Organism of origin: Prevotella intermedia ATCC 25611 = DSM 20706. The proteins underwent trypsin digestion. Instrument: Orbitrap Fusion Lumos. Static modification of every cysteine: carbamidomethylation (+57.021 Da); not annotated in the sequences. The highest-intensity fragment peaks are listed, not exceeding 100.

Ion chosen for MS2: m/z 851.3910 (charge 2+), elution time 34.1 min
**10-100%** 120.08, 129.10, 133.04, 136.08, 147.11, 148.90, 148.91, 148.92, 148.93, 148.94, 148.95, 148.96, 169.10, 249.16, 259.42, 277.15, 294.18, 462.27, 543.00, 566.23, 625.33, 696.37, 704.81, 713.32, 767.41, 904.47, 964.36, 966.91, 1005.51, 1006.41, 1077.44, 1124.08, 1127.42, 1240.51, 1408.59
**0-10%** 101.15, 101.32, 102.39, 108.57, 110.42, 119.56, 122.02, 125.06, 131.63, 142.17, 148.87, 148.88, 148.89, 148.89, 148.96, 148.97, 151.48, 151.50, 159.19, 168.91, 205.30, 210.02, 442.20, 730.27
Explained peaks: 147.11 y1; 294.18 y2; 462.27 y4; 625.33 y5; 696.37 y6; 767.41 y7; 904.47 y8; 1005.51 y9; 713.32 y12²⁺; 277.15 b2; 566.23 b4; 1006.41 b8; 1077.44 b9; 1240.51 b10; 1408.59 b12; 704.81 b12²⁺; 129.10 y1-H2O; 249.16 a2; 169.10 int. PA; 120.08 Imm-F; 133.04 Imm-C(cam); 136.08 Imm-Y
Candidate peptides:
1. IYCEMTHAAYPAFK (firm, 99%)
Elemental formula: C78H112N18O21S2
Calculated mass: 1700.7691 Da
Precursor error: -1.0 ppm
Intensity explained: 50%
Bonds covered: 10 of 13
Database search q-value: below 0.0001
Order taken from the database: I1-Y2, C3-E4, P11-A12